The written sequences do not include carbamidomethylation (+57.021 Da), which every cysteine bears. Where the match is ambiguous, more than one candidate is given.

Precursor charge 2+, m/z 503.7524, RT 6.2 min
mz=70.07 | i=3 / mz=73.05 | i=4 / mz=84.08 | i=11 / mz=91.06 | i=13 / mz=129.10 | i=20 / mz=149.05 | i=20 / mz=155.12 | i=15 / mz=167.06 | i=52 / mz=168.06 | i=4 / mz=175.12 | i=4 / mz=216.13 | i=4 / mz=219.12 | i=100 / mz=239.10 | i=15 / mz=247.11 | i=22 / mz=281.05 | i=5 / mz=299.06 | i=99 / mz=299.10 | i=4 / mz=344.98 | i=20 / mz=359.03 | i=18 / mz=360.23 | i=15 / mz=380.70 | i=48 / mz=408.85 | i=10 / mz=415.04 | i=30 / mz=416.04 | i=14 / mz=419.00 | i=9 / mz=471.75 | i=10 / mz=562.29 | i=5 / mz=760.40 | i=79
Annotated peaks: y1 (175.12), y3 (360.23), y5 (562.29), y7 (760.40), y7^2 (380.70), b2 (247.11), a2 (219.12), precursor-64^2 (471.75), immonium P (70.07), immonium K-17 (84.08)
Potential peptides: {"M(+15.99)VPTSDKGR": "98%"}
Modifications: oxidation on M1
Elemental formula: C40H71N13O15S
Share of listed intensity explained: 46%
Bond coverage: 4 of 8
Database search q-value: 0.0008
From protein: Tr-type G domain-containing protein (A0A7M7G7I0)
Location: 387-395
Observed mass: 1005.490 Da
Order not fixed by the main ion series: M1-V2, P3-T4, S5-D6, K7-G8

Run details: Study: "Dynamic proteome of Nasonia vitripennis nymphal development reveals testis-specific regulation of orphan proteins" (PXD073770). Organism of origin: Nasonia vitripennis. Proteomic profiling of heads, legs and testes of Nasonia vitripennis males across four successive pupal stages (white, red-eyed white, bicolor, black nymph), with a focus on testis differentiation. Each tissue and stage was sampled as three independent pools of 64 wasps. The sample was digested using trypsin. The spectra were recorded on Q Exactive HF.